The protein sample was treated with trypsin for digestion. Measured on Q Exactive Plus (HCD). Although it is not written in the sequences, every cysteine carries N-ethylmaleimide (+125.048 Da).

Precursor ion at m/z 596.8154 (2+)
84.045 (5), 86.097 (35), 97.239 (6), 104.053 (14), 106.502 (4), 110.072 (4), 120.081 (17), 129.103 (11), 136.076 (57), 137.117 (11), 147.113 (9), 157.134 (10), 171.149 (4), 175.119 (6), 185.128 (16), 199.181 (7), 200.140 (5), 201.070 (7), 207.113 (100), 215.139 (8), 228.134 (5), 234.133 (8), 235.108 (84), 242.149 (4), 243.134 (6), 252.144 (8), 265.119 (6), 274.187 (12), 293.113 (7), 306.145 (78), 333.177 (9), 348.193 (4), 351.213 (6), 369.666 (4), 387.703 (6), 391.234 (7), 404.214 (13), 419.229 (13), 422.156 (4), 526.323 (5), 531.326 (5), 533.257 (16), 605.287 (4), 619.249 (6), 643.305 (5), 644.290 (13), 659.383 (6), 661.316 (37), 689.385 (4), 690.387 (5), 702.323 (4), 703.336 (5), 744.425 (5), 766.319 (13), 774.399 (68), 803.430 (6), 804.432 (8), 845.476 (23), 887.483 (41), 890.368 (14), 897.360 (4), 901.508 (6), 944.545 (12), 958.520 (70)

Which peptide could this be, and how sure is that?
AYALLQEAGEK (99%)

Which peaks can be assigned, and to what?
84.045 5 imm E-H2O
86.097 35 imm L/I
97.239 6 unassigned
104.053 14 unassigned
106.502 4 unassigned
110.072 4 unassigned
120.081 17 unassigned
129.103 11 y1-H2O
136.076 57 imm Y
137.117 11 unassigned
147.113 9 y1
157.134 10 int(AL-CO)
171.149 4 unassigned
175.119 6 unassigned
185.128 16 int(AL)
199.181 7 unassigned
200.140 5 unassigned
201.070 7 unassigned
207.113 100 a2
215.139 8 unassigned
228.134 5 unassigned
234.133 8 unassigned
235.108 84 b2
242.149 4 int(LQ)
243.134 6 unassigned
252.144 8 unassigned
265.119 6 unassigned
274.187 12 unassigned
293.113 7 unassigned
306.145 78 b3
333.177 9 y3
348.193 4 int(YAL)
351.213 6 unassigned
369.666 4 unassigned
387.703 6 y7²⁺
391.234 7 a4
404.214 13 y4
419.229 13 b4
422.156 4 unassigned
526.323 5 unassigned
531.326 5 unassigned
533.257 16 y5
605.287 4 unassigned
619.249 6 unassigned
643.305 5 y6-H2O
644.290 13 y6-NH3
659.383 6 unassigned
661.316 37 y6
689.385 4 unassigned
690.387 5 unassigned
702.323 4 unassigned
703.336 5 unassigned
744.425 5 unassigned
766.319 13 unassigned
774.399 68 y7
803.430 6 unassigned
804.432 8 unassigned
845.476 23 unassigned
887.483 41 y8
890.368 14 unassigned
897.360 4 unassigned
901.508 6 unassigned
944.545 12 unassigned
958.520 70 y9

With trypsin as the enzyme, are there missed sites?
None.

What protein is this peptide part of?
Small ribosomal subunit protein mS39 (Ptcd3, A1Z9A8), residues 245 to 255.

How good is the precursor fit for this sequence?
The calculated value is m/z 596.8141, and the resulting error is +2.3 ppm.

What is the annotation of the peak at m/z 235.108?
m/z 235.108, ion b2, the first 2 residues (AY), charge 1+.